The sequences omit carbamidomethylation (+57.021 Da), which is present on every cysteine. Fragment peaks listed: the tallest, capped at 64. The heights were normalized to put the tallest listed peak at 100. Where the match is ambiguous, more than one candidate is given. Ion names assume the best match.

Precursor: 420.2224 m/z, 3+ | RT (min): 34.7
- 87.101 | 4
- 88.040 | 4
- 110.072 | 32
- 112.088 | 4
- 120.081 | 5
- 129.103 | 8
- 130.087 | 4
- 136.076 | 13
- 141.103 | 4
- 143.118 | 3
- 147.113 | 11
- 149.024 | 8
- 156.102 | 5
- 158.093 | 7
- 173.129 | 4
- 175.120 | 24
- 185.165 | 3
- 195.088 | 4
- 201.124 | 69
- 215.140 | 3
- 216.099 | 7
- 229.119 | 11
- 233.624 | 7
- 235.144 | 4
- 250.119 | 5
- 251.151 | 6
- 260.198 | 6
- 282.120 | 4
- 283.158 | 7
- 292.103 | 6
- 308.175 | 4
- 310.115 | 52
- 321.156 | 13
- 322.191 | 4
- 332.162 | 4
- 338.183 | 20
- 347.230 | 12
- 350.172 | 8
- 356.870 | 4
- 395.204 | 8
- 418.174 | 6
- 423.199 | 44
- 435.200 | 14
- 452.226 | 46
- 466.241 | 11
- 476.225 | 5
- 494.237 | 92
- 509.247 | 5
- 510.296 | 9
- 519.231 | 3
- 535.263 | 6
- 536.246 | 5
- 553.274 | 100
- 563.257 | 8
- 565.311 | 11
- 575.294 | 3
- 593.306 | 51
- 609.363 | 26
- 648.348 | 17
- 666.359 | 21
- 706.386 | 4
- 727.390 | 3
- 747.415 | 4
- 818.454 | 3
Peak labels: y1 = 175.120, y2 = 338.183, y3 = 452.226, y4 = 553.274, y5 = 666.359, b3 = 310.115, b4 = 423.199, b5 = 494.237, b6 = 593.306, b7 = 706.386, y1-NH3 = 158.093, y2-NH3 = 321.156, y3-NH3 = 435.200, y4-H2O = 535.263, y4-NH3 = 536.246, y5-H2O = 648.348, y6-H2O = 747.415, y7-H2O = 818.454, b3-H2O = 292.103, b5-H2O = 476.225, b6-H2O = 575.294, a1 = 88.040, a3 = 282.120, a4 = 395.204, a5 = 466.241, a6 = 565.311, int. GH = 195.088, int. LT = 215.140, int. TN = 216.099, int. HL = 251.151, int. GHL = 308.175, int. HLA = 322.191, H immonium = 110.072, R-NH3 immonium = 112.088, Y immonium = 136.076
Putative IDs:
1) DGHLAVLTNYR, probability 0.99
Precursor error: -1.0 ppm
Backbone bonds with an ion: 8 of 10
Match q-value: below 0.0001
Observed mass: 1257.645 Da
Order not shown by the fragments: D1-H3

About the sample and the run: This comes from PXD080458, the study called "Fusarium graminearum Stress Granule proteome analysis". Source organism: Fusarium graminearum. The sample: extract: stress granule-enriched fraction. Peptides were produced with trypsin as the protease. For these measurements the instrument was Q Exactive.